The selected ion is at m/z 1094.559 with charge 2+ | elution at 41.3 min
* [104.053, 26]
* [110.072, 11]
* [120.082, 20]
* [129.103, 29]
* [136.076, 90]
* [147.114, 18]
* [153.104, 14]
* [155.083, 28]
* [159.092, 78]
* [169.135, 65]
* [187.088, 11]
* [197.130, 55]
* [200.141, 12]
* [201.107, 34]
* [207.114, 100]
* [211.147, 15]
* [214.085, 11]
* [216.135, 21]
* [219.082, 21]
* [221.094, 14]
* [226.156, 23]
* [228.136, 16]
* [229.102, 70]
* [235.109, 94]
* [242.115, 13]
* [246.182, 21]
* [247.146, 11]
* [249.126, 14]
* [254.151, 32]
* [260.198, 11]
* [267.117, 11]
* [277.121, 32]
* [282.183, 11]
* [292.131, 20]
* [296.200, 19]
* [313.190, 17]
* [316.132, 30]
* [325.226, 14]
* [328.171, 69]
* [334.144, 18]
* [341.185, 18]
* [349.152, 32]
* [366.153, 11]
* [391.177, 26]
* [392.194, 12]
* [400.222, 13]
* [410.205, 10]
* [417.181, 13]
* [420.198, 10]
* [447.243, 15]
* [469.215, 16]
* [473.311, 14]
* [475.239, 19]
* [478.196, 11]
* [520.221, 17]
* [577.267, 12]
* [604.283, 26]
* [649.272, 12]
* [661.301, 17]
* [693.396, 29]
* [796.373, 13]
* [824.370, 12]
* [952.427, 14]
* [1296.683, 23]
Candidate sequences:
  AYMSSGPVVPMVFEGYQVVK (confidence 0.65)
Neutral mass: 2187.103 Da
Peak labels:
immonium M 104.053
immonium F 120.082
y1-H2O 129.103
immonium Y 136.076
y1 147.114
a2 207.114
b2 235.109
SGP internal 242.115
y2 246.182
GPV internal 254.151
PVV internal 296.200
FEG-H2O internal 316.132
VPM internal 328.171
FEG internal 334.144
SGPV internal 341.185
GYQ internal 349.152
b3 366.153
y4 473.311
PMVF internal 475.239
EGYQ internal 478.196
PMVFE internal 604.283
PMVFEG internal 661.301
y6 693.396
y11 1296.683

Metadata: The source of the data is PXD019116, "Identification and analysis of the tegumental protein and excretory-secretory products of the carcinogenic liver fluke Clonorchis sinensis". Organisms in this study: Rattus norvegicus and Clonorchis sinensis. Proteins in urea lysis buffer were acetone precipitated, reduced, alkylated and trypsin digested, then desalted on Strata X SPE. NanoLC (EASY-nLC 1000, C18) coupled to an LTQ Orbitrap Elite, data-dependent top-20 HCD. Sample details: time: adult stage. Enzyme: trypsin. The measurements were made on LTQ Orbitrap Elite.